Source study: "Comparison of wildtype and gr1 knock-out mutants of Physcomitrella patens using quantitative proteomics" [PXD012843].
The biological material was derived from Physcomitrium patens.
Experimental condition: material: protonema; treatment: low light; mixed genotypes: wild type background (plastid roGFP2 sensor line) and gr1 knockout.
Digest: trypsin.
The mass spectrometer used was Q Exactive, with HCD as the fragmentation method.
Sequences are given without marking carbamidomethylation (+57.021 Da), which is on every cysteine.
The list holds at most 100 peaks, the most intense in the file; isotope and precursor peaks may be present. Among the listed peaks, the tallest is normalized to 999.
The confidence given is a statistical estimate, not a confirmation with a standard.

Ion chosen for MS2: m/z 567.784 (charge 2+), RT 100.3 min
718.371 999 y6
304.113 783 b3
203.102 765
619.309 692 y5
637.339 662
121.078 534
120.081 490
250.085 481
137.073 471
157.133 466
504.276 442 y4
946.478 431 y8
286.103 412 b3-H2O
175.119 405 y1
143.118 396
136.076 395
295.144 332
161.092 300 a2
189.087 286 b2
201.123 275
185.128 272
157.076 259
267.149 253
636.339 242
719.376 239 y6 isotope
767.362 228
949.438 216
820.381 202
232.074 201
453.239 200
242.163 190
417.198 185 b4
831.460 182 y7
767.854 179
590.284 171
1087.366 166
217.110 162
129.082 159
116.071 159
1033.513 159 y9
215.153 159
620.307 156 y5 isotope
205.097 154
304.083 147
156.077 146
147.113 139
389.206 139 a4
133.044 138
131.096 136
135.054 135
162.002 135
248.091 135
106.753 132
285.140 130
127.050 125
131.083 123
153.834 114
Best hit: TSDIVDSIER
Match confidence: very strong, 99%
Also possible: none
Modifications: none | Explained intensity: 35% | Bonds covered: 7 of 9 | Source protein: ATP-dependent 6-phosphofructokinase (LOC112273596, A0A2K1IV42) | Position in protein: 264-273 | Protein's organism: Physcomitrium patens | Neutral mass: 1133.553 Da